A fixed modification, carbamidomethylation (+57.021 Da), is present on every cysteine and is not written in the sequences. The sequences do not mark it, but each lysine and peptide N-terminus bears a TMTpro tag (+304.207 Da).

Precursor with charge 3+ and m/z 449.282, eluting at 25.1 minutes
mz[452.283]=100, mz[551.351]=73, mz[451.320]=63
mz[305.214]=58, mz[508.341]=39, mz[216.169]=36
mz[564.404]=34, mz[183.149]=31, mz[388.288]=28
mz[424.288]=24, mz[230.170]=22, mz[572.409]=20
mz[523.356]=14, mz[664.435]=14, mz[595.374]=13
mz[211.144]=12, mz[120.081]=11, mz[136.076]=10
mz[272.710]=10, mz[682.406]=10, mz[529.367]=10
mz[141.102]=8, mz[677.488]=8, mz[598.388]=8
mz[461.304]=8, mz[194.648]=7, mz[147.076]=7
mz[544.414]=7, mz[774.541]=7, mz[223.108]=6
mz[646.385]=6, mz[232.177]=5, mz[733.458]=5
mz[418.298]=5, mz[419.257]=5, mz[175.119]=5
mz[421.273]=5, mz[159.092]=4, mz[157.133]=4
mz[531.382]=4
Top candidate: FVLSSGK (0.99)
Calculated mass: 1344.8262 Da | Share of listed intensity explained: 57% | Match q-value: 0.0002 | Protein's organism: Mus musculus | Observed mass: 1344.824 Da | Order not shown by the fragments: none
Peaks accounted for: 451.320 (y1); 508.341 (y2); 595.374 (y3); 682.406 (y4); 452.283 (b1); 551.351 (b2); 664.435 (b3); 733.458 (b4-18); 424.288 (a1); 523.356 (a2); 120.081 (imm F); 305.214 (cleaved tag)

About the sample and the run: Sample source (organism): Mus musculus. Protease: trypsin. The data come from Q Exactive HF.